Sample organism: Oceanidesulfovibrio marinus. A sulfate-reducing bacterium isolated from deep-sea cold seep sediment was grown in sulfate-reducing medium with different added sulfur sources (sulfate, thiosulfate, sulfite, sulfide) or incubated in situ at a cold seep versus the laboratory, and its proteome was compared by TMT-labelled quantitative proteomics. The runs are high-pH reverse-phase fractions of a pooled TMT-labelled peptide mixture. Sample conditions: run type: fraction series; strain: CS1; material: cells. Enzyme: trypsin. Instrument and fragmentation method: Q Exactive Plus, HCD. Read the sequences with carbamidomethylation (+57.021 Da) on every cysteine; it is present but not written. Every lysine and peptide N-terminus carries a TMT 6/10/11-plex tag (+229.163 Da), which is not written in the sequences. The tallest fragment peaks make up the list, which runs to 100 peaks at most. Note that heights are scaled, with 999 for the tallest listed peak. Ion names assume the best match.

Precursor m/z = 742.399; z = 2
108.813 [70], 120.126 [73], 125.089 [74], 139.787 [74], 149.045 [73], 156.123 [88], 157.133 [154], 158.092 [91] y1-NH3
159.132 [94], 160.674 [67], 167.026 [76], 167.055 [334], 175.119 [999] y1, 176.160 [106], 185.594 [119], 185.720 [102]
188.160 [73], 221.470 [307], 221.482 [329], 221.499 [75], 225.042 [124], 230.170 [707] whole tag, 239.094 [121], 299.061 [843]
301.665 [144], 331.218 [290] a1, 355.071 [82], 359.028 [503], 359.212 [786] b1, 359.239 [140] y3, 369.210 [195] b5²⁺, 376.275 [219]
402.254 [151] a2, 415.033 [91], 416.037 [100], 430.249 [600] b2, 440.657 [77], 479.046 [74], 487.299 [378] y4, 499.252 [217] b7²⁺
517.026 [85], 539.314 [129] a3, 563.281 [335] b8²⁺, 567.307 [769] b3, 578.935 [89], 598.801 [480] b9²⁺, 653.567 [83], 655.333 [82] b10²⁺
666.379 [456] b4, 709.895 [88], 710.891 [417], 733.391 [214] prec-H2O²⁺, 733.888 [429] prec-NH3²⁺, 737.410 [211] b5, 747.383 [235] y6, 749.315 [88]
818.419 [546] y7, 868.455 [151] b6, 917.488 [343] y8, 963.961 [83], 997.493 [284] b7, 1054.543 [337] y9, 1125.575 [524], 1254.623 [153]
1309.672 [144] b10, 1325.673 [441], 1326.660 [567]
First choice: EAHVAMEQALR, secure, 99%
Modified residues: only the fixed ones
Bonds covered: 10 of 10
From protein: 1,4-dihydroxy-6-naphtoate synthase (mqnD, A0ABX6NHB3)
Protein positions: 202-212
Neutral mass: 1482.783 Da
Order not fixed by the main ion series: none